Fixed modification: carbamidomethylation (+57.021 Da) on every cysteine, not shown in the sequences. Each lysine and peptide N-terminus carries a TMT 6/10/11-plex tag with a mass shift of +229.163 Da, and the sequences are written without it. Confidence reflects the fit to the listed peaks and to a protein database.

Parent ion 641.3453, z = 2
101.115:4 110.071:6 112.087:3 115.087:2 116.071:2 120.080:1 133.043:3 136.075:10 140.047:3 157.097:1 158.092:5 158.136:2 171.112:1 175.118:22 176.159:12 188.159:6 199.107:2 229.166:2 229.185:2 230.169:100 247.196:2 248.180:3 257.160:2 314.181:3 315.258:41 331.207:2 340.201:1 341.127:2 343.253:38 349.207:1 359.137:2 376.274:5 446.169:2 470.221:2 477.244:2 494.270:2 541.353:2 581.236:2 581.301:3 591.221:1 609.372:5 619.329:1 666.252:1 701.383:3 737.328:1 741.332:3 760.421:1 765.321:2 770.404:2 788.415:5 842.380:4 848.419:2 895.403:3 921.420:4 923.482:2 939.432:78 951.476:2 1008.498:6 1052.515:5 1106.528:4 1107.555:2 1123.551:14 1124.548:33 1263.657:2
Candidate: IPTCSYGVR
Posterior probability: 0.99
Monoisotopic mass: 1280.6750 Da
Intensity explained: 73%
Cleavages seen: 8 of 8
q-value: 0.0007
Source protein: TOG domain-containing protein (NEMVEDRAFT_v1g168356, A7SAH1)
Protein's organism: Nematostella vectensis
Order not shown by the fragments: none
Labelled peaks: 112.087 [Imm-R-17], 133.043 [Imm-C(cam)], 136.075 [Imm-Y], 157.097 [internal GV], 158.092 [y1-17], 171.112 [internal PT-28], 175.118 [y1], 199.107 [internal PT], 230.169 [cleaved tag], 257.160 [y2-17], 314.181 [y3-17], 315.258 [a1], 331.207 [y3], 341.127 [internal PTC-18], 343.253 [b1], 359.137 [internal PTC], 446.169 [internal PTCS], 470.221 [y8^2], 477.244 [y4-17], 494.270 [y4], 541.353 [b3], 581.301 [y5], 666.252 [internal PTCSYG], 701.383 [b4], 741.332 [y6], 760.421 [a5], 770.404 [b5-18], 788.415 [b5], 842.380 [y7], 921.420 [y8-18], 923.482 [a6], 939.432 [y8], 951.476 [b6], 1008.498 [b7]

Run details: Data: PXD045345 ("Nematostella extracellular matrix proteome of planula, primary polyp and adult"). Source organism: Nematostella vectensis. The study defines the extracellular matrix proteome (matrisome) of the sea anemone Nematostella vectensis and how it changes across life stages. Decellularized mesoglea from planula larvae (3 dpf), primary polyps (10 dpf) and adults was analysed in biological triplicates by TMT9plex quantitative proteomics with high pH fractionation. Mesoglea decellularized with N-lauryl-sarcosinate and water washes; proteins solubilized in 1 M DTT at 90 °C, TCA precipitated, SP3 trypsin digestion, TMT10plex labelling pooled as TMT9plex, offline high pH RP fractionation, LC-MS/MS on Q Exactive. Conditions of this sample: material: decellularized mesoglea (extracellular matrix). The peptides result from digestion with trypsin. Instrument for these spectra: Q Exactive.